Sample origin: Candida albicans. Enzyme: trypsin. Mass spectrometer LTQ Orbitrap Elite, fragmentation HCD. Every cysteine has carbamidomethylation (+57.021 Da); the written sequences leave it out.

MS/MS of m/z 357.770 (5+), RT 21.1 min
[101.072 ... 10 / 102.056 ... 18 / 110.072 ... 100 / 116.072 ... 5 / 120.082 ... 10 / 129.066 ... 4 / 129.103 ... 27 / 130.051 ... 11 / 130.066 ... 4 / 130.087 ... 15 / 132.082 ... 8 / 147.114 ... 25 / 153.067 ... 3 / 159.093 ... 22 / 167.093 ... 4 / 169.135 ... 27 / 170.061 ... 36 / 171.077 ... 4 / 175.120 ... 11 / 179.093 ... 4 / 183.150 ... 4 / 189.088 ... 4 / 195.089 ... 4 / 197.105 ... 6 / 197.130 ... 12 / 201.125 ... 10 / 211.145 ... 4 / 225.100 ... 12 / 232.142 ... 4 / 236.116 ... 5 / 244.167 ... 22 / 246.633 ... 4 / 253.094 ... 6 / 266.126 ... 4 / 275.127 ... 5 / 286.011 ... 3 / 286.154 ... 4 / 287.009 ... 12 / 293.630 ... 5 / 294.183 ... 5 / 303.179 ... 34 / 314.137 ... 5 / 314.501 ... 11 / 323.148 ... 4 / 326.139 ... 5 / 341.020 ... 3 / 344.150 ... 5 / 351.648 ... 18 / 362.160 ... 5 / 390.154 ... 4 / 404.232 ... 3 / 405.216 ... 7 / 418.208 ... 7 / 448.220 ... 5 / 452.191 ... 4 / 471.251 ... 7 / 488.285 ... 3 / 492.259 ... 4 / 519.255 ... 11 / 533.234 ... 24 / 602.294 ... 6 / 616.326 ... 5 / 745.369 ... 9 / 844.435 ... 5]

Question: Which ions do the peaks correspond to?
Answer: Imm-Q at 101.072, a1 at 102.056, Imm-H at 110.072, Imm-F at 120.082, y1-H2O at 129.103, b1 at 130.051, y1-NH3 at 130.087, y1 at 147.114, y2 at 294.183, y8 3+ at 314.501, int. GHQ at 323.148, int. HHS-H2O at 344.150, int. HHS at 362.160, int. DHH at 390.154, y3-H2O at 404.232, y3-NH3 at 405.216, int. EGHQ at 452.191, y8 2+ at 471.251, y5 at 616.326, y6 at 745.369, y7 at 844.435

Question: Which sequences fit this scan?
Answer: [Acetyl]-STDHHSHPVEGHQFK (99%)